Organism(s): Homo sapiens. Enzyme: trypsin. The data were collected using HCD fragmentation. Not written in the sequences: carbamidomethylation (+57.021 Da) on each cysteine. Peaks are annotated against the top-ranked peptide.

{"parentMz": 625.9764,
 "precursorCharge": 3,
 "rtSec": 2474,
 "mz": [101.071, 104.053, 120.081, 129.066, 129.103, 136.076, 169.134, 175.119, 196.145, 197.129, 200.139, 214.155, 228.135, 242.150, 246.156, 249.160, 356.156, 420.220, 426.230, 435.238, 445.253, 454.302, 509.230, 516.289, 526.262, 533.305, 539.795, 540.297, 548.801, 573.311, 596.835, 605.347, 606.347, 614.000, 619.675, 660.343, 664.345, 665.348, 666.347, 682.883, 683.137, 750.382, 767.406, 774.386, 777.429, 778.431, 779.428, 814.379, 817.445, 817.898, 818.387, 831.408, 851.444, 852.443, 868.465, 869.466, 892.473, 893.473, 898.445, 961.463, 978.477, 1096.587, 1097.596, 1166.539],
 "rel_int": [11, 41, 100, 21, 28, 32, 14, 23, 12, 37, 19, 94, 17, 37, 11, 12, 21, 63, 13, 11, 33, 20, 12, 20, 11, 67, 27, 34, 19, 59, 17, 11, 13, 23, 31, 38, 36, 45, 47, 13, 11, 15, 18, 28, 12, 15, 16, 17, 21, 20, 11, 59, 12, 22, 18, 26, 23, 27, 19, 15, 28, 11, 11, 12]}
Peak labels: 120.081 [immonium F] | 214.155 [a2] | 573.311 [y6] | 831.408 [y9] | 104.053 [immonium M] | 660.343 [y7] | 242.150 [b2] | 445.253 [y4] | 774.386 [y8] | 978.477 [y10] | 175.119 [y1] | 356.156 [PSGN internal] | 129.066 [GA internal] | 516.289 [y5] | 200.139 [NL-CO internal] | 898.445 [b9] | 767.406 [b8] | 814.379 [y9-NH3] | 228.135 [NL internal] | 750.382 [b8-NH3] | 1166.539 [y12] | 526.262 [PSGNLG internal] | 246.156 [y2] | 101.071 [a1]
Sequence: QIPSGNLGMFGNSGAAQAR, almost certain
Formula: C78H126N26O26S; Observed mass: 1874.907 Da